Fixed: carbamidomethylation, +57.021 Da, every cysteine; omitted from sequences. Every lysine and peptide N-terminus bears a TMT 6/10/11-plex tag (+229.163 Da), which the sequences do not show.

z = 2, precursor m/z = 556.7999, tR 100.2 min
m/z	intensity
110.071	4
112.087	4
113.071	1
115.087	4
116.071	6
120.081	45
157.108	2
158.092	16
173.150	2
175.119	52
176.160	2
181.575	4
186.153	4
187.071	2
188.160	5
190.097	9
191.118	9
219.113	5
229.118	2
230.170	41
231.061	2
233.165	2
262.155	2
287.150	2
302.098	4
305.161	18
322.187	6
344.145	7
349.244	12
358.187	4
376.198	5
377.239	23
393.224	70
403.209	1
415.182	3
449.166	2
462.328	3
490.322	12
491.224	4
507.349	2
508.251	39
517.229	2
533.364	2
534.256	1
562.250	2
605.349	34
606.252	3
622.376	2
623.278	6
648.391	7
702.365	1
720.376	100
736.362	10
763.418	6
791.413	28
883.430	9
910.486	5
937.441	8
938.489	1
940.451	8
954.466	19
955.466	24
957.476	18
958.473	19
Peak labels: 720.376 b(4), 393.224 y(3), 175.119 y(1), 120.081 Imm-F, 230.170 intact tag, 508.251 y(4), 605.349 b(3), 791.413 b(5), 377.239 b(1), 305.161 y(2)-NH3, 158.092 y(1)-NH3, 490.322 b(2), 349.244 a(1), 736.362 y(6), 191.118 internal-AF-CO, 344.145 internal-LDD, 763.418 a(5), 623.278 y(5), 322.187 y(2), 219.113 internal-AF, 910.486 a(6), 376.198 y(3)-NH3, 302.098 internal-DDA, 491.224 y(4)-NH3, 112.087 Imm-R-NH3, 606.252 y(5)-NH3, 462.328 a(2), 415.182 internal-LDDA, 229.118 internal-LD, 231.061 internal-DD, 449.166 internal-DDAF, 157.108 y(1)-H2O, 187.071 internal-DA, 938.489 b(6), 702.365 b(4)-H2O
Top candidate: FLDDAFR [99%]
Molecular formula: C49[13C]4H78N11[15N]O14; Monoisotopic mass: 1111.5865 Da; Precursor mass error: -1.1 ppm; Intensity explained: 77%; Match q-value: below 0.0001; Precursor neutral mass: 1111.585 Da; Order not fixed by the main ion series: none

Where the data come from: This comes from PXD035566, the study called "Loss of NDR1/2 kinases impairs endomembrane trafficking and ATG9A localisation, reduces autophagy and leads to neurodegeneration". This sample is of Mus musculus origin. Experimental condition: strain: C57BL/6J background; material: hippocampus; time: postnatal day 20; extract: total proteome (phospho-enrichment flow-through), high-pH reversed-phase fraction; tmt mix: 5 control and 5 Ndr1/2 double knockout hippocampi; fraction: high-pH fraction 4. The enzyme used for digestion was trypsin. Recorded with HCD fragmentation (instrument: Orbitrap Eclipse).